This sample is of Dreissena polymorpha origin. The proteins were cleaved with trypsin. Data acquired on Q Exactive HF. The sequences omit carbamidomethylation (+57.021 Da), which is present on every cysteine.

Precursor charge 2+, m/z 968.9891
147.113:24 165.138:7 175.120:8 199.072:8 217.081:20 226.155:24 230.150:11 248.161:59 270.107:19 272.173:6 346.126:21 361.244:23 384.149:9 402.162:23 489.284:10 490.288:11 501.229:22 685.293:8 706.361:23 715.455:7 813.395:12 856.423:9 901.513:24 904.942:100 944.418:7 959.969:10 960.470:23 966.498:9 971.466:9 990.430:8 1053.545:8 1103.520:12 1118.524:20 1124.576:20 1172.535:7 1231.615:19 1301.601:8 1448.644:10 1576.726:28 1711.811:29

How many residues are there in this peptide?
17 amino acid residues.

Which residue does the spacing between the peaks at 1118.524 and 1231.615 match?
The interval measures 113.091 and matches leucine or isoleucine (L/I), residue mass 113.084.

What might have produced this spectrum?
KPPNFNDASFISEEITK
ID confidence: 99%
Alternatives: none in contention

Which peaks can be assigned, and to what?
* 147.11 = y1
* 199.07 = int SE-H2O
* 217.08 = int SE
* 226.16 = b2
* 230.15 = y2-H2O
* 248.16 = y2
* 346.13 = int SEE
* 361.24 = y3
* 490.29 = y4
* 685.29 = int PPNFND
* 706.36 = y6
* 813.40 = b7
* 856.42 = y15²⁺
* 904.94 = y16²⁺
* 959.97 = precursor-H2O²⁺
* 960.47 = precursor-NH3²⁺
* 971.47 = b9
* 1053.55 = y9
* 1118.52 = b10
* 1124.58 = y10
* 1231.62 = b11
* 1301.60 = b12-NH3
* 1576.73 = b14
* 1711.81 = y15

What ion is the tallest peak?
The ion observed at m/z 904.942 is y16²⁺. It represents the last 16 residues (PPNFNDASFISEEITK), charge 2+.

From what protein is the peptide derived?
ATP synthase subunit gamma (DPMN_016351, A0A9D4N9K0), residues 151 to 167.